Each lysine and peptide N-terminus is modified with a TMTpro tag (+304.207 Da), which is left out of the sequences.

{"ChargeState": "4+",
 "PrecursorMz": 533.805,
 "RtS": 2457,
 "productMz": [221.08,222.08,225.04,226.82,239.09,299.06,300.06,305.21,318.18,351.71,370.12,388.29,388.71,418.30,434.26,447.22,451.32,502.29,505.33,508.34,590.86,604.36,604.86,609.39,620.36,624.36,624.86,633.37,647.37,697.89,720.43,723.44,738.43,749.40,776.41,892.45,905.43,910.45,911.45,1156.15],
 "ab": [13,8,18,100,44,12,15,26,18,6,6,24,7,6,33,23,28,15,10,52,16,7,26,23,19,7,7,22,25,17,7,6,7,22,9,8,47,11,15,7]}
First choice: EVNEKGEETGK - 0.99
Calculated mass: 2131.1942 Da
Matched intensity: 38%
Cleavages seen: 9 of 10
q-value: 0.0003
Protein: EcxA zinc-binding domain-containing protein (Bd3137, Q6MIL8)
Residues: 1249-1259
Neutral mass: 2131.191 Da
Order not fixed by the main ion series: V2-N3
Assignments:
- y2, 508.34
- b1, 434.26
- y1, 451.32
- cleaved tag, 305.21
- b5++, 604.86
- b3, 647.37
- y3, 609.39
- b6++, 633.37
- b7++, 697.89
- a2, 505.33
- b4, 776.41
- b6-NH3++, 624.86
- b6-H2O++, 624.36
- y4, 738.43

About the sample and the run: Sample species: Bdellovibrio bacteriovorus HD100. Conditions of this sample: strain: HD100 and K-12 MG1655; material: cell pellet; genotype: wild type; medium: Ca/HEPES buffer. Proteolysis was carried out with trypsin. Instrument: Orbitrap Fusion Lumos.